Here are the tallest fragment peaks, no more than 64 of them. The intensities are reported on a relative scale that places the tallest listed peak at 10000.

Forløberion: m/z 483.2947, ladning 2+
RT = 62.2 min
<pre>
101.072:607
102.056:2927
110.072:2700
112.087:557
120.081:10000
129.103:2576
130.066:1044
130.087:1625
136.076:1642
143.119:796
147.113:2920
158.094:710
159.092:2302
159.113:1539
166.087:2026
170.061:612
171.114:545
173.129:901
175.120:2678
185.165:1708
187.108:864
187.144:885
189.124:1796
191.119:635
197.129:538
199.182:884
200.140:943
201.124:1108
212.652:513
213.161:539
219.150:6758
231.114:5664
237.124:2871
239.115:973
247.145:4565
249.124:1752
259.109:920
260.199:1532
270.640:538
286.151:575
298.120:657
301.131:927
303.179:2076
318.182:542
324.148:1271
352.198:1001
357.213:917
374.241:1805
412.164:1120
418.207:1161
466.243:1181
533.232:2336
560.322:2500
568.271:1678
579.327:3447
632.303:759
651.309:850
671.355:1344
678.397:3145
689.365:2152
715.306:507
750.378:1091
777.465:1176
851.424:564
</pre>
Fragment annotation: b5 = 579.327; b6 = 678.397; imm(H) = 110.072; y2 = 189.124; b4 = 466.243; b7 = 777.465; b3 = 352.198; b2 = 239.115; y2-H2O = 171.114
Sequence: THINIVVIG
Chance of being right: 80%
Precursor neutral mass: 964.575 Da

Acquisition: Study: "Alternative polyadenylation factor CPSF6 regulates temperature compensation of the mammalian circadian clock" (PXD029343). The sample analysed here came from Homo sapiens. Sample conditions: strain: U-2 OS; material: cells. Enzyme used for proteolysis: trypsin. Data were collected with HCD fragmentation on Q Exactive HF.